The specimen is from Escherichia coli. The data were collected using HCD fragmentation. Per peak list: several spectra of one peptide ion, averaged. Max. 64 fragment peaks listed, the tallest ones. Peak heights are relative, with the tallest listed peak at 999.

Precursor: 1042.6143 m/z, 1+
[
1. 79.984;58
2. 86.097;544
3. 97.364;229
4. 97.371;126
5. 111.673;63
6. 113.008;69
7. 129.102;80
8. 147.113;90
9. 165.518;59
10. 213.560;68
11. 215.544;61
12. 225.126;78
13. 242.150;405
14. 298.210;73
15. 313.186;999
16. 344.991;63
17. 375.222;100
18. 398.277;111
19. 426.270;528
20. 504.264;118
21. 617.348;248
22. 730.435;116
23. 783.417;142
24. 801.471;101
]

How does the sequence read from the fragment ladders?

The precursor has m/z 1042.6143 and charge 1+, which gives a neutral mass of 1041.607 Da.

y ladder (C-terminus first), start = water + proton (19.018):
y1 147.113: +128.095 = K
y3 375.222: +228.109 = a gap that could be D + L/I, or E + V, or M + P
y4 504.264: +129.042 = E
y5 617.348: +113.084 = L/I
y6 730.435: +113.087 = L/I
y7 801.471: +71.036 = A
Last y ion to MH+: 241.14 = a gap that could be L/I + Q

b-ion ladder, read starting at the N-terminus, from a single proton (1.007):
b2 242.150: +241.143 = a gap that could be L/I + Q
b3 313.186: +71.036 = A
b4 426.270: +113.084 = L/I
b ion 783.417: +357.147 = a gap, not read here
Last b ion to whole peptide (MH+, less water): 241.19 = a gap that could be K + L/I

b 783.417 plus y 375.222 differs from the neutral mass plus two protons by 115.02 = D
b 783.417 plus y 147.113 differs from the neutral mass plus two protons by 113.09 = L/I

Combined: [241.143]ALLEDLK. These steps give only the mass of each gap. Each L may be isoleucine.

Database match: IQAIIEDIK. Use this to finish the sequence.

241.143: IQ, 241.143 by calculation
The peptide's calculated mass is 1041.607 Da.

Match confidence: 99%
Marked peaks: immonium L/I = 86.097, y(1)-H2O = 129.102, y(1) = 147.113, b(2) = 242.150, int. AII = 298.210, b(3) = 313.186, y(3) = 375.222, a(4) = 398.277, b(4) = 426.270, y(4) = 504.264, y(5) = 617.348, y(6) = 730.435, b(7) = 783.417, y(7) = 801.471